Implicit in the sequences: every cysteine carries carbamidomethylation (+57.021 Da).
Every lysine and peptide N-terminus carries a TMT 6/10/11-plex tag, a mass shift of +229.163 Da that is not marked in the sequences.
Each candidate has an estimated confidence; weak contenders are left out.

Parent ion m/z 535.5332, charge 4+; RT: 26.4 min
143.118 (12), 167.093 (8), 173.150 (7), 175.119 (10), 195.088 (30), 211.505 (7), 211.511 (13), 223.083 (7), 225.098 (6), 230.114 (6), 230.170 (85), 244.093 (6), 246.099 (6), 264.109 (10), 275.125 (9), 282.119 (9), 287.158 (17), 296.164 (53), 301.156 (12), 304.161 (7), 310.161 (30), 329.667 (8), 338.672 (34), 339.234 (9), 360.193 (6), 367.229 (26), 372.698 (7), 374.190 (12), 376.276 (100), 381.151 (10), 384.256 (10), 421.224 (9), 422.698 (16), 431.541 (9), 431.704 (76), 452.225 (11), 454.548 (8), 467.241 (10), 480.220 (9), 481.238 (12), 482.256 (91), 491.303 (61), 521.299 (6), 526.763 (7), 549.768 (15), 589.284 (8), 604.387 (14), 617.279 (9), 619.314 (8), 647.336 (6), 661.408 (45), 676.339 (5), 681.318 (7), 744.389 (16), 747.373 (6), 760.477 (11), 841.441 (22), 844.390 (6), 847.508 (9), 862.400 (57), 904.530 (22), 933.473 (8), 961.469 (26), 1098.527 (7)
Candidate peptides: {"HDHGADVHHGSVGLDK": 0.99}
Modifications: only the fixed ones; Chemical formula: C86[13C]8H145N27[15N]2O28; Precursor error: +0.7 ppm; Share of listed intensity explained: 76%; Cleavages seen: 15 of 15; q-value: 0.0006; Taxon: Mus musculus; Termini: one end was not made by the enzyme
Ions assigned:
mz,ion
376.276,y1
491.303,y2
604.387,y3
661.408,y4
760.477,y5
847.508,y6
904.530,y7
521.299,y8^2+
367.229,b1
482.256,b2
619.314,b3
310.161,b3^2+
676.339,b4
338.672,b4^2+
747.373,b5
374.190,b5^2+
862.400,b6
431.704,b6^2+
961.469,b7
481.238,b7^2+
1098.527,b8
549.768,b8^2+
431.541,b10^3+
301.156,b3-H2O^2+
329.667,b4-H2O^2+
844.390,b6-H2O
422.698,b6-H2O^2+
681.318,b11-H2O^2+
339.234,a1
933.473,a7
167.093,int. HG-CO
195.088,int. HG
244.093,int. GAD
264.109,int. HGS-H2O
275.125,int. HH
282.119,int. HGS
381.151,int. DHGA
230.170,tag ion

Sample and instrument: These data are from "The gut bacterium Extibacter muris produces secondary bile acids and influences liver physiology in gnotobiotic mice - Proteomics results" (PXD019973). Sample species: Mus musculus. Sample details: material: liver. Protease: trypsin. Acquisition was done on Q Exactive HF.